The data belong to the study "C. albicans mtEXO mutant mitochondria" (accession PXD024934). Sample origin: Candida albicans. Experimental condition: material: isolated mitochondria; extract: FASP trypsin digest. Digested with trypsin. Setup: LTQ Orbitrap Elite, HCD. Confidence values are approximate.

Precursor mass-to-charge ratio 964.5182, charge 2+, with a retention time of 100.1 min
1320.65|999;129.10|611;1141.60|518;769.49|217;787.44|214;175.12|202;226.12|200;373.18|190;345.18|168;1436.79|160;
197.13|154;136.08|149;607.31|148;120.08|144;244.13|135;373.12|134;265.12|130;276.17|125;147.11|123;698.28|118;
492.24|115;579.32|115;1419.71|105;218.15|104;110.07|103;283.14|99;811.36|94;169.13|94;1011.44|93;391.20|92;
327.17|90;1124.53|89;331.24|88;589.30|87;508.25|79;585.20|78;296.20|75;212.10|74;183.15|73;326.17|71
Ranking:
1) FKDTPVVPC(cam)DPDILLAK (99%)
Modifications: carbamidomethylation on C9; Calculated mass: 1927.0125 Da; Share of listed intensity explained: 43%; Bonds covered: 9 of 16; From protein: DNA-directed RNA polymerases I and III subunit RPAC1 (RPC40, A0A1D8PHD8); Taxon: Candida albicans; Measured neutral mass: 1927.022 Da; Stretches of unproven order: F1-K2, P8-D10, P11-L14
Assigned peaks:
immonium F	120.08
y1-H2O	129.10
y1	147.11
y2	218.15
b2	276.17
int PVV	296.20
int PDI	326.17
y3	331.24
int PC(cam)D	373.12
b3	391.20
int PC(cam)DPD	585.20
b5	589.30
y7	769.49
b7	787.44
y10	1141.60
y13	1436.79
Likely also present: DKTYVPVLSGANMNFDR/2 at m/z 963.98, with y1 175.12, b2 244.13, b3 345.18, b4 508.25, b5 607.31, y9 1011.44, y10 1124.53, y12 1320.65, y13 1419.71